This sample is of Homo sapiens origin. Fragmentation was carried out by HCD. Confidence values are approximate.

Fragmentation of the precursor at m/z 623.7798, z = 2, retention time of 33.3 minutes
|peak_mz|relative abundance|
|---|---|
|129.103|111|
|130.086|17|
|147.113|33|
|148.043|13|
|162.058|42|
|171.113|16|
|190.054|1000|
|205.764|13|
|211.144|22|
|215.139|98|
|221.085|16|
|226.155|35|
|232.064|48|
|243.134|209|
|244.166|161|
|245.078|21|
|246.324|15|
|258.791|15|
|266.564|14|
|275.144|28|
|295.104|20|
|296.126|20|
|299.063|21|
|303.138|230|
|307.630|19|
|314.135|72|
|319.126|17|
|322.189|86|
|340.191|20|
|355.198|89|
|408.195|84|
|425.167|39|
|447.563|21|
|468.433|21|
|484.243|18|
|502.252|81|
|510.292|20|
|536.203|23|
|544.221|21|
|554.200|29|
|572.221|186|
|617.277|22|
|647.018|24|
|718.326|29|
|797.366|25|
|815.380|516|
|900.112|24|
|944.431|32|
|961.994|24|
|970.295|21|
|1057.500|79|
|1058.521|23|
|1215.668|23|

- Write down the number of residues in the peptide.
  The peptide is 10 residues long.

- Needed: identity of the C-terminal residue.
  K (lysine).

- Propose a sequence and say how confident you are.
  1) [+42.0106]-M[+15.9949]LEPTDEEPK [secure]

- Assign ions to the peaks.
  y1-H2O (129.10), y1-NH3 (130.09), y1 (147.11), a1 (162.06), b1 (190.05), internal LE-CO (215.14), y2-H2O (226.16), internal LE (243.13), y2 (244.17), internal DE (245.08), a2 (275.14), internal PTD-H2O (296.13), b2 (303.14), internal PTD (314.14), y3-H2O (355.20), y7++ (408.20), y4-H2O (484.24), y4 (502.25), internal PTDEE (572.22), y5 (617.28), y6 (718.33), y7-H2O (797.37), y7 (815.38), y8 (944.43), y9 (1057.50)